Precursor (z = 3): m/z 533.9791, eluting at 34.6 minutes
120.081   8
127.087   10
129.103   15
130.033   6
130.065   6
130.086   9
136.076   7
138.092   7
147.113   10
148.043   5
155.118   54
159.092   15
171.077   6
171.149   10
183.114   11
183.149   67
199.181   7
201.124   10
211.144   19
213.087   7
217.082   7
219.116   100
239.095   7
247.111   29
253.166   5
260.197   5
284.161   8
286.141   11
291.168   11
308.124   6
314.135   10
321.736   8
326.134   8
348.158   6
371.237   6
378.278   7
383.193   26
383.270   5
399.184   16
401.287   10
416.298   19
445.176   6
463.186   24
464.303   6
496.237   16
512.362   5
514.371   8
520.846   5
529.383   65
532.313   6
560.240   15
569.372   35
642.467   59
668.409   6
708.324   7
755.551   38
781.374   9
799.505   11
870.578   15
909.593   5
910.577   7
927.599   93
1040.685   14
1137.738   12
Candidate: M[+15.9949]VTDPIGDLLIRLK (confidence 0.99)
Mods: oxidation on M1; Theoretical neutral mass: 1598.9066 Da; Precursor mass error: +5.6 ppm; Share of listed intensity explained: 76%; Bond coverage: 12 of 13; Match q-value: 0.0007; Order not shown by the fragments: M1-V2
Fragment assignments:
120.081   8 = ?
127.087   10 = ?
129.103   15 = y(1)-H2O+
130.033   6 = ?
130.065   6 = ?
130.086   9 = y(1)-NH3+
136.076   7 = ?
138.092   7 = ?
147.113   10 = y(1)+
148.043   5 = ?
155.118   54 = ?
159.092   15 = ?
171.077   6 = ?
171.149   10 = ?
183.114   11 = b(2)-CH4SO+
183.149   67 = int PI-CO
199.181   7 = ?
201.124   10 = int VT
211.144   19 = int PI
213.087   7 = int DP
217.082   7 = int TD
219.116   100 = a(2)+
239.095   7 = ?
247.111   29 = b(2)+
253.166   5 = ?
260.197   5 = y(2)+
284.161   8 = b(3)-CH4SO+
286.141   11 = int IGD
291.168   11 = ?
308.124   6 = ?
314.135   10 = int TDP
321.736   8 = y(5)++
326.134   8 = ?
348.158   6 = b(3)+
371.237   6 = ?
378.278   7 = y(6)++
383.193   26 = int DPIG
383.270   5 = ?
399.184   16 = ?
401.287   10 = ?
416.298   19 = y(3)+
445.176   6 = b(4)-H2O+
463.186   24 = b(4)+
464.303   6 = y(8)++
496.237   16 = b(5)-CH4SO+
512.362   5 = ?
514.371   8 = ?
520.846   5 = y(9)++
529.383   65 = y(4)+
532.313   6 = ?
560.240   15 = b(5)+
569.372   35 = y(10)++
642.467   59 = y(5)+
668.409   6 = y(12)-H2O++
708.324   7 = ?
755.551   38 = y(6)+
781.374   9 = b(8)-CH4SO+
799.505   11 = ?
870.578   15 = y(7)+
909.593   5 = y(8)-H2O+
910.577   7 = y(8)-NH3+
927.599   93 = y(8)+
1040.685   14 = y(9)+
1137.738   12 = y(10)+

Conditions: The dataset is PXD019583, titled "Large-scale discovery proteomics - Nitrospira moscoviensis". The sample derives from Nitrospira moscoviensis. The protein sample was treated with trypsin for digestion. What were the spectra measured on? Q Exactive.